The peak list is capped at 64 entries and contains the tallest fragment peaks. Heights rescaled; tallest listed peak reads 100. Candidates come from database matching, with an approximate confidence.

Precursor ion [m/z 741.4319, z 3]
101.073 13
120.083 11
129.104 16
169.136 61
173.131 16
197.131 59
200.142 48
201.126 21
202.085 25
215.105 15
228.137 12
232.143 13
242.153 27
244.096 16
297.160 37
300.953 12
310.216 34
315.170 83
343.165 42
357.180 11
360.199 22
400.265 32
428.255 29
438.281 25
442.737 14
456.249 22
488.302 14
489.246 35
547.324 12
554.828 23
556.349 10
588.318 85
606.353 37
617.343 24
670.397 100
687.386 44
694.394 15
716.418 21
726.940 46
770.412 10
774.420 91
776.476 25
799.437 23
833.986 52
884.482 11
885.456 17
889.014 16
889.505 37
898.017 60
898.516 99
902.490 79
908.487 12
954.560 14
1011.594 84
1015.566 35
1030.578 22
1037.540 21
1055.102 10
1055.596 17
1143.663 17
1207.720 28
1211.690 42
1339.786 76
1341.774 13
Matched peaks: 101.073 (Q immonium), 232.143 (y2), 297.160 (ISN-H2O internal), 310.216 (VLP internal), 315.170 (ISN internal), 343.165 (QDV internal), 357.180 (IQD internal), 360.199 (y3), 428.255 (ISNI internal), 442.737 (y8-H2O++), 456.249 (IQDV internal), 489.246 (y4), 554.828 (b10++), 556.349 (b5), 588.318 (y5), 606.353 (y11++), 687.386 (y6), 716.418 (b13-NH3++), 774.420 (y7), 799.437 (b7), 885.456 (y8-NH3), 898.516 (b8), 902.490 (y8), 1011.594 (b9), 1015.566 (y9), 1207.720 (b11), 1211.690 (y11)
Candidate: KISNIQDVLPVLQSVVEQGR - very strong, 99%
Precursor mass error: +13.9 ppm
Share of listed intensity explained: 51%
Bond coverage: 13 of 19
Stretches of unproven order: K1-I5, Q6-D7, G19-R20

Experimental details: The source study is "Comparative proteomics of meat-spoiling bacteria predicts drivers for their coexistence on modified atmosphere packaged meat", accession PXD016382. Recorded for this sample: material: bacterial cells; medium: meat simulation medium; time: exponential growth phase. Cleavage enzyme: trypsin. Acquisition: HCD on Q Exactive HF-X.